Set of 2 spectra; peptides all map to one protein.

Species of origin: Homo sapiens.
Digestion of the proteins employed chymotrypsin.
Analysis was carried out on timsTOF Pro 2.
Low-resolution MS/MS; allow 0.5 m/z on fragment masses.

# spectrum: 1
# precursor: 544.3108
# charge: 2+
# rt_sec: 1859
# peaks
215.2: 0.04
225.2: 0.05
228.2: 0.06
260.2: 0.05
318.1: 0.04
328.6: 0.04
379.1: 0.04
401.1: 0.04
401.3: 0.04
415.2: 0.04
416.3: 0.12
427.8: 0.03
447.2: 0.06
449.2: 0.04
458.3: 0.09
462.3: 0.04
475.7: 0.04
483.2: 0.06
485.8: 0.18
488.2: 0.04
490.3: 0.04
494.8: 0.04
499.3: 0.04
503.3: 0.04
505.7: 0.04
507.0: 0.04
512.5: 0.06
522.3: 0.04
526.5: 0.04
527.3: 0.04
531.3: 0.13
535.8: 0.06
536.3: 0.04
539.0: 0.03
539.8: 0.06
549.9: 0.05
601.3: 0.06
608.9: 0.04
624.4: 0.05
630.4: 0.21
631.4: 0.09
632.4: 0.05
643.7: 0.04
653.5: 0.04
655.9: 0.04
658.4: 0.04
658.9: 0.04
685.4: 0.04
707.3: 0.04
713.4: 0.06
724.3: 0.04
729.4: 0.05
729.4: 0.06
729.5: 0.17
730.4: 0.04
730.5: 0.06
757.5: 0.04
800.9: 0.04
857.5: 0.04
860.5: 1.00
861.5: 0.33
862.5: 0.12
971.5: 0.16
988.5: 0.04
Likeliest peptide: VQMVVDGVKL
Certainty: near certain
Marked peaks: y(2) +KL at 260.2, y(4) +GV at 416.3, y(5) +D at 531.3, y(6) +V at 630.4, y(7) +V at 729.5, y(8) +M at 860.5, y(9) +Q at 988.5, b(2) +VQ at 228.2, b(4) +MV at 458.3, b(7) +VDG at 729.4, y(9)-NH3 at 971.5, y(9)-H2O^2 at 485.8, y(6) M+1 at 631.4, y(7) M+1 at 730.4, y(8) M+1 at 861.5

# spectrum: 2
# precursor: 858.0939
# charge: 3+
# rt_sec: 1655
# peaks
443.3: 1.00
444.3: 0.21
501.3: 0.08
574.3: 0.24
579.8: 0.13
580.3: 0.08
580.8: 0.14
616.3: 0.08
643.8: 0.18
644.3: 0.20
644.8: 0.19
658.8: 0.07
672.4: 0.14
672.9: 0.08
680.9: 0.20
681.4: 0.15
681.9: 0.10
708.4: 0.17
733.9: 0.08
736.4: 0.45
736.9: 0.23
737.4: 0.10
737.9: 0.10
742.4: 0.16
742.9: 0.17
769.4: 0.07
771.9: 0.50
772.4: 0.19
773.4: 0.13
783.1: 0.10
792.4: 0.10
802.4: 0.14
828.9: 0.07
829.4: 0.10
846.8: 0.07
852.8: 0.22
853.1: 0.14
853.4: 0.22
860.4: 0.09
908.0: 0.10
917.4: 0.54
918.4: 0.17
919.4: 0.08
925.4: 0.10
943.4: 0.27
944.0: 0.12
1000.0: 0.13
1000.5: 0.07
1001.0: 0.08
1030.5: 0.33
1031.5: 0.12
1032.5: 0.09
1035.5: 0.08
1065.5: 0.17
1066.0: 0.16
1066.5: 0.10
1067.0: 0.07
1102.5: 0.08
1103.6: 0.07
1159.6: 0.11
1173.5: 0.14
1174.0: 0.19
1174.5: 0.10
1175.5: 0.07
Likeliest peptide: LIEM(ox)EQRLEQGQAIDDLMPAQK
Certainty: near certain
Marked peaks: y(4) at 443.3, y(5) +M at 574.3, y(7) +DL at 802.4, y(8) +D at 917.4, y(9) +I at 1030.5, y(18)^2 at 1035.5, y(20)^2 +EM(ox) at 1173.5, b(9)^2 at 579.8, b(11)^2 +QG at 672.4, b(12)^2 +Q at 736.4, b(13)^2 +A at 771.9, b(16)^2 +IDD at 943.4, b(17)^2 +L at 1000.0, b(18)^2 +M at 1065.5, b(6)-H2O at 742.4, y(12)^2 or b(10)^2 at 643.8, y(4) M+1 at 444.3, y(8) M+1 at 918.4, y(9) M+1 at 1031.5

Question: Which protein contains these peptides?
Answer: Creatine kinase B-type (CKB, P12277).

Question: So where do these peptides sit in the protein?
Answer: VQMVVDGVKL (350-359), LIEMEQRLEQGQAIDDLMPAQK (360-381).

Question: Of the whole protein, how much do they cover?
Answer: The protein has 381 residues and they cover 32 of them (8%).